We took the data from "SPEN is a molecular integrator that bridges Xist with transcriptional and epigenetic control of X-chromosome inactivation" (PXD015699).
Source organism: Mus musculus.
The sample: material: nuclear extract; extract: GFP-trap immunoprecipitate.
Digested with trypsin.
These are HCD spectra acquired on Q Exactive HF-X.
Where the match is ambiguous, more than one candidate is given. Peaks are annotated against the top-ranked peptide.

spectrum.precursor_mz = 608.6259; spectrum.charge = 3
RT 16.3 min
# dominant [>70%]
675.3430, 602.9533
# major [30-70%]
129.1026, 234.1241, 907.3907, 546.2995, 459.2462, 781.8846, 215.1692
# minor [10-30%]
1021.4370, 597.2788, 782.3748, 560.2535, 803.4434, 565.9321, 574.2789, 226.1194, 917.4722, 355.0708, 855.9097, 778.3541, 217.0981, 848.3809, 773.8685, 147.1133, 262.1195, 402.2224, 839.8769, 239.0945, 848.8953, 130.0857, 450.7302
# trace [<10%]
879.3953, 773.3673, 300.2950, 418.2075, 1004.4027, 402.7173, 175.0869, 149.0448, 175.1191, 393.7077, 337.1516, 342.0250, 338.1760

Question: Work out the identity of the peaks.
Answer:
ion	m/z
y1 +K	147.1133
y4 +NRE	546.2995
y5 +E	675.3430
y5^2+	338.1760
y6 +K	803.4434
y6^2+	402.2224
y7 +N	917.4722
y7^2+	459.2462
y13^2+	781.8846
b2 +NF	262.1195
b7	778.3541
b8 +E	907.3907
b9 +N	1021.4370
y1-H2O	129.1026
y1-NH3	130.0857
y6-NH3^2+	393.7077
y7-NH3^2+	450.7302
y13-NH3^2+	773.3673
b6-H2O^2+	337.1516
b9-NH3	1004.4027
a2	234.1241
a8	879.3953
parent-NH3^3+	602.9533
y13-NH3^2+ isotope	773.8685

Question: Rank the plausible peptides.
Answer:
1) NFGRESSENKENREK (almost certain, 99%)

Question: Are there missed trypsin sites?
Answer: missed=3; after R4, K10 and R13.

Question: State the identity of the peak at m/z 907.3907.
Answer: Ion: b8. m/z: 907.3907. Corresponds to the first 8 residues (NFGRESSE), charge 1+.